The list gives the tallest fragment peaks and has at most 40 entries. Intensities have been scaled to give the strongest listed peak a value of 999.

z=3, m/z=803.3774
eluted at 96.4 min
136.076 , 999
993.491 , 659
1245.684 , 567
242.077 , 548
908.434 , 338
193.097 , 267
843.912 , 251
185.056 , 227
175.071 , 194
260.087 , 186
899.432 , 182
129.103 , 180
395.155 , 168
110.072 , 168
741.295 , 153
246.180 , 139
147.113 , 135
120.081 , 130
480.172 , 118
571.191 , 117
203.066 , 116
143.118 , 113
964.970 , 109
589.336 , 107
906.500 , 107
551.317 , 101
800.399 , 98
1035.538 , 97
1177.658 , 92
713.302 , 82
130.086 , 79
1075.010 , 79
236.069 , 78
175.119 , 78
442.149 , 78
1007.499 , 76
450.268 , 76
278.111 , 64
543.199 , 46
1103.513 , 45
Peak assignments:
* 147.11 = y(1) +K
* 246.18 = y(2) +V
* 450.27 = y(4) +GF
* 551.32 = y(5) +T
* 906.50 = y(8) +VQQ
* 1035.54 = y(9) +E
* 1245.68 = y(11) +PI
* 800.40 = y(14)++ +C(cam)GH
* 843.91 = y(15)++ +S
* 908.43 = y(16)++ +E
* 964.97 = y(17)++ +I
* 993.49 = y(18)++ +G
* 1075.01 = y(19)++ +Y
* 203.07 = b(2) +DS
* 260.09 = b(3) +G
* 480.17 = b(5) +YG
* 129.10 = y(1)-H2O
* 130.09 = y(1)-NH3
* 899.43 = y(16)-H2O++
* 185.06 = b(2)-H2O
* 242.08 = b(3)-H2O
* 175.07 = a(2)
* 278.11 = internal GYG
* 442.15 = internal SC(cam)GH
* 110.07 = immonium H
* 120.08 = immonium F
* 136.08 = immonium Y
Call: DSGYGIESC(cam)GHPIEVQQTGFVK
Confidence: 0.99
Chemical formula: C104H158N28O36S
Monoisotopic mass: 2407.1114 Da
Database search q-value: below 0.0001
Organism: Homo sapiens
Neutral mass: 2407.110 Da
Residues the ladder does not order: D1-S2, C9-H11, P12-I13, V15-Q17, G19-F20

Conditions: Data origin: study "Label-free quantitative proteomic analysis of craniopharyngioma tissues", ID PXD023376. Source organism: Homo sapiens. Conditions of this sample: material: tumor tissue; clinical group: papillary craniopharyngioma. The proteins were cleaved with trypsin. Instrument used: Q Exactive Plus. Fragmentation used: HCD.